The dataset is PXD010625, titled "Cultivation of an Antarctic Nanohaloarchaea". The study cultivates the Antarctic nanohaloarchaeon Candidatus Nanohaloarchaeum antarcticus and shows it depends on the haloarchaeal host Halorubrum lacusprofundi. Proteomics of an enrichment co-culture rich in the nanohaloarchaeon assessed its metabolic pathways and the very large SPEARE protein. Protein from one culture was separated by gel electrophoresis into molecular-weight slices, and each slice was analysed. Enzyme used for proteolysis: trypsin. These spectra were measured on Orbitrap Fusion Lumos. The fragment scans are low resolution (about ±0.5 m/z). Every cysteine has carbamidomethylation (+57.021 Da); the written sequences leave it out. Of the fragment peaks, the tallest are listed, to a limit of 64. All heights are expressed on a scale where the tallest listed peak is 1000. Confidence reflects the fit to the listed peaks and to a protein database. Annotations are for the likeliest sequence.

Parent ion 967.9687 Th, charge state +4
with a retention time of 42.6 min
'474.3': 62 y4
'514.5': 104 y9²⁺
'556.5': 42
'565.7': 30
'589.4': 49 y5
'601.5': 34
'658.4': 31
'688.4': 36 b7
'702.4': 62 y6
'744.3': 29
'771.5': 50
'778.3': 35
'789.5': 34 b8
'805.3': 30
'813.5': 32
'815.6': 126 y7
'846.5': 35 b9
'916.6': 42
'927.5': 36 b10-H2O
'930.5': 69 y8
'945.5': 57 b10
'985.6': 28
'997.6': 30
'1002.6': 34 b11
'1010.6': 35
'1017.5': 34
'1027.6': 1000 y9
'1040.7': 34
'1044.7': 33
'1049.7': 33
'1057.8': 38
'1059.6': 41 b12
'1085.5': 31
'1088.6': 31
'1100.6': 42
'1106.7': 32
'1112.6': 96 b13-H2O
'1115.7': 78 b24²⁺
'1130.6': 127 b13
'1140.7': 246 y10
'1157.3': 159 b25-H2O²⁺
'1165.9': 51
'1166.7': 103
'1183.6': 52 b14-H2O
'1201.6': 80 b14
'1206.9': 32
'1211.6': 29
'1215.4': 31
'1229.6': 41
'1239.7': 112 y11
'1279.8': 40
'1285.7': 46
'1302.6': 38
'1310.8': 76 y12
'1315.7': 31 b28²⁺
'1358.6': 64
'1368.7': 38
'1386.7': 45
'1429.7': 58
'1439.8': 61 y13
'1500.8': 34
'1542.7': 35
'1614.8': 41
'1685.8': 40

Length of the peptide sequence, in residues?
Residues: 39.

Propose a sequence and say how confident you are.
IADEAGMTGVGGAAPSAHYGETADTVEAVLPDLLDAVER
Estimated probability: 99%

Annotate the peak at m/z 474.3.
m/z 474.3 is due to y4, that is, the last 4 residues (AVER), charge 1+.

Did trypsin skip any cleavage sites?
There are none.

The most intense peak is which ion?
Peak m/z 1027.6 -> y9: the last 9 residues (PDLLDAVER), charge 1+.

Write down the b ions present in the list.
b7, b8, b9, b10, b11, b12, b13, b14, b24 and b28.